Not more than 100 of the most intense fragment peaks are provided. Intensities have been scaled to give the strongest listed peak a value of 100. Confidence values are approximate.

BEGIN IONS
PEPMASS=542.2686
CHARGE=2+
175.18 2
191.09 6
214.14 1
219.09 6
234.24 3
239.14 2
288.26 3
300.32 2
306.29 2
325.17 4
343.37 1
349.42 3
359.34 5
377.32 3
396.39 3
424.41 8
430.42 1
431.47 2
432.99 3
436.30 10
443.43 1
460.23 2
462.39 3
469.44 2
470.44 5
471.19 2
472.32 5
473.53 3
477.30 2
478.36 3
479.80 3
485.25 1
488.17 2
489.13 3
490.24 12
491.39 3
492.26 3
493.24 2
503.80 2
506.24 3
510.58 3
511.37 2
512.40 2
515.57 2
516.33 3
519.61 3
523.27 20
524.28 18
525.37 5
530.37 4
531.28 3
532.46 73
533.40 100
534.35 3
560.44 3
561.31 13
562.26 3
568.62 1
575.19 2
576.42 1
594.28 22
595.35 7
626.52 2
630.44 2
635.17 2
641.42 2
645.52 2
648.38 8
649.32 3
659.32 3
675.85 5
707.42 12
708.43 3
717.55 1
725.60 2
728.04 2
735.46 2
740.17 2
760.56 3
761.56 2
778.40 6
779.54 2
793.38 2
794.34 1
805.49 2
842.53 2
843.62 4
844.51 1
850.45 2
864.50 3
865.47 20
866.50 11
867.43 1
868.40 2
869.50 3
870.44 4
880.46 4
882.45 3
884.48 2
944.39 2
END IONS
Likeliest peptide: AFSALASSDSK
P(correct): 99%
Molecular formula: C46H74N12O18
Calculated monoisotopic mass: 1082.5244 Da
Intensity explained: 52%
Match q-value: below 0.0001
Neutral mass: 1082.523 Da
Residues whose order the peaks leave open: A1-F2, S8-D9, S10-K11
Peaks accounted for: 191.09 a2, 219.09 b2, 234.24 y2, 306.29 b3, 377.32 b4, 424.41 y9-H2O 2+, 436.30 y4, 472.32 b5-H2O, 490.24 b5, 491.39 b5 isotope, 506.24 y5-NH3, 523.27 y5, 533.40 precursor-H2O 2+, 561.31 b6, 562.26 b6 isotope, 594.28 y6, 595.35 y6 isotope, 648.38 b7, 649.32 b7 isotope, 707.42 y7, 708.43 y7 isotope, 778.40 y8, 779.54 y8 isotope, 850.45 b9, 865.47 y9, 866.50 y9 isotope

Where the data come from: The study covers Bathymodiolus thermophilus and Bathymodiolus azoricus. Experimental condition: material: gill tissue. Digestion: trypsin. Fragments were measured at unit resolution, so match them within 0.5 m/z.